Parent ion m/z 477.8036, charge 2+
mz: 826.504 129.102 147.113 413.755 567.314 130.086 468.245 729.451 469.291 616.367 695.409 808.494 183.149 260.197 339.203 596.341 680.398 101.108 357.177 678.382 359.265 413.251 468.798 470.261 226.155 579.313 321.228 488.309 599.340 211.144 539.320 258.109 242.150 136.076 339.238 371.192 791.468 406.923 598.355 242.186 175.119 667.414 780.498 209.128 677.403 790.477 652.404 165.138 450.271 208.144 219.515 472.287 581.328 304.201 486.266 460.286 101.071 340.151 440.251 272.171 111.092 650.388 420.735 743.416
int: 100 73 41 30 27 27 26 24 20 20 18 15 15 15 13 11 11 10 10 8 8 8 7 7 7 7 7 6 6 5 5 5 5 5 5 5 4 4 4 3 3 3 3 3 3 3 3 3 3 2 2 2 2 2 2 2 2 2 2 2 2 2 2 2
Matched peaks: y1 at 147.113 | y2 at 260.197 | y3 at 359.265 | y4 at 488.309 | y5 at 616.367 | y6 at 729.451 | y7 at 826.504 | y7 2+ at 413.755 | b2 at 226.155 | b3 at 339.238 | b5 at 596.341 | b6 at 695.409 | b7 at 808.494 | y1-H2O at 129.102 | y1-NH3 at 130.086 | y2-H2O at 242.186 | y5-H2O at 598.355 | y5-NH3 at 599.340 | b2-H2O at 208.144 | b2-NH3 at 209.128 | b3-H2O at 321.228 | b4-NH3 at 450.271 | b5-NH3 at 579.313 | b6-H2O at 677.403 | b6-NH3 at 678.382 | b6-H2O 2+ at 339.203 | b7-H2O at 790.477 | b7-NH3 at 791.468 | a1 at 101.108 | a6 at 667.414 | a7 at 780.498 | prec-H2O 2+ at 468.798 | prec-NH3 2+ at 469.291 | int PI-CO at 183.149 | int PI at 211.144 | int IQ at 242.150 | int QE at 258.109 | int QEV at 357.177 | int IQE at 371.192 | int PIQE at 468.245 | int IQEV at 470.261 | int PIQEV at 567.314 | int PIQEVL at 680.398 | imm(Q) at 101.071
Proposed peptide: KPIQEVLK
Estimated confidence: very high
Competing matches: none
Mods: none | Explained intensity: 91%

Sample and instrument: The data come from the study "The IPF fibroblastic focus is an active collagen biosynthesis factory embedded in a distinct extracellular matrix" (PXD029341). Species sampled: Homo sapiens. Sample details: material: lung tissue, laser capture microdissected; clinical group: non-fibrotic control. The proteins had been digested by trypsin. Tandem mass spectra were obtained on Q Exactive HF by means of HCD fragmentation.